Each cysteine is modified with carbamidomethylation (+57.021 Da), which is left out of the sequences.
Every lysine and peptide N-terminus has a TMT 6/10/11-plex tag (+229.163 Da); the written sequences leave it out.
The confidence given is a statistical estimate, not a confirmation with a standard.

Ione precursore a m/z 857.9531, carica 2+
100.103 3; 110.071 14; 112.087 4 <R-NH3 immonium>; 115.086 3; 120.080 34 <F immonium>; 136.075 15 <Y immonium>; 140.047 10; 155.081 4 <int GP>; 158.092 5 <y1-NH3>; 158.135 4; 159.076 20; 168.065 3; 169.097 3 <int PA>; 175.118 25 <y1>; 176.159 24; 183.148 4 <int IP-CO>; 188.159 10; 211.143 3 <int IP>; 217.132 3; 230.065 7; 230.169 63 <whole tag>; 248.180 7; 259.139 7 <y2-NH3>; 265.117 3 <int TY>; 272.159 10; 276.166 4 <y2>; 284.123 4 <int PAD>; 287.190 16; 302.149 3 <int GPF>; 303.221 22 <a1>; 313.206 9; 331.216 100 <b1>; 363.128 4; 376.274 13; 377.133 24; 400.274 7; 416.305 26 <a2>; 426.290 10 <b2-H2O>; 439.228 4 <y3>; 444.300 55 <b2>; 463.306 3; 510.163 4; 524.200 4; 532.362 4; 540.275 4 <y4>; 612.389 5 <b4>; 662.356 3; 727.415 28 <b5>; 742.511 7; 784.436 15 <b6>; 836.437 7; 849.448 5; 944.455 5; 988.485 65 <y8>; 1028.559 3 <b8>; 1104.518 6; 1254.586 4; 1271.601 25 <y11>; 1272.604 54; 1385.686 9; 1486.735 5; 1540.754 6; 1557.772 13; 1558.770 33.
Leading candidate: TIPADGPFFTYTR
Conf.: high
PTMs: only the fixed ones | Formula: C78[13C]4H120N17[15N]O22 | Theoretical neutral mass: 1713.8929 Da | Mass error: -0.7 ppm | Intensity explained: 60%

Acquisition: Species sampled: Nematostella vectensis. The proteins were cleaved with trypsin. MS instrument: Q Exactive.